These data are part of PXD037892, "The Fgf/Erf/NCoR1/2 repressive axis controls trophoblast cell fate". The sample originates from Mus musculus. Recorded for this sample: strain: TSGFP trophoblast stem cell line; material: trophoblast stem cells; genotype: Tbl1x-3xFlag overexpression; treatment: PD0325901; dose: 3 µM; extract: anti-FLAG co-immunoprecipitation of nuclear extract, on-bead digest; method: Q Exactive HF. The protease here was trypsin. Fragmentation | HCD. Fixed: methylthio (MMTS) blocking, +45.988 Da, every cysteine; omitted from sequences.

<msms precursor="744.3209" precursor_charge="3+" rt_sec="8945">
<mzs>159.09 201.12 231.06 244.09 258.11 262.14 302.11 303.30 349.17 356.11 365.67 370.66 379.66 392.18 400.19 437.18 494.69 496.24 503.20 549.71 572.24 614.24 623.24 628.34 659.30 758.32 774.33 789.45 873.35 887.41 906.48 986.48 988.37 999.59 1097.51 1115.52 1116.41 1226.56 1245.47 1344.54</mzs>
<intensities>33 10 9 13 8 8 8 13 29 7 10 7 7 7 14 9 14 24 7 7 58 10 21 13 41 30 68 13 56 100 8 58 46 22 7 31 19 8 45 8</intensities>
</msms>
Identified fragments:
887.41,y7
774.33,y6
572.24,b6
986.48,y8
873.35,b8
988.37,b9
1245.47,b11
659.30,y5
159.09,imm W
1115.52,y9
758.32,b7
349.17,y3
496.24,y4
623.24,b11++
400.19,b4
494.69,b9++
244.09,int. DQ
614.24,b11-H2O++
437.18,b8++
231.06,int. DD
1344.54,b12
1226.56,y10-NH3
262.14,y2
302.11,int. DW
258.11,int. QE
392.18,int. LDY
379.66,b7++
370.66,b7-H2O++
549.71,b10-H2O++
1097.51,y9-H2O
Assignment: GRADGDWDDQEVLDYFSDK
Conf.: near certain
Precursor error: -1.9 ppm | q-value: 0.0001 | From protein: Bcl-2-associated transcription factor 1 (Bclaf1, Q8K019) | Species: Mus musculus | Order taken from the database: G1-D4, G5-D6, D18-K19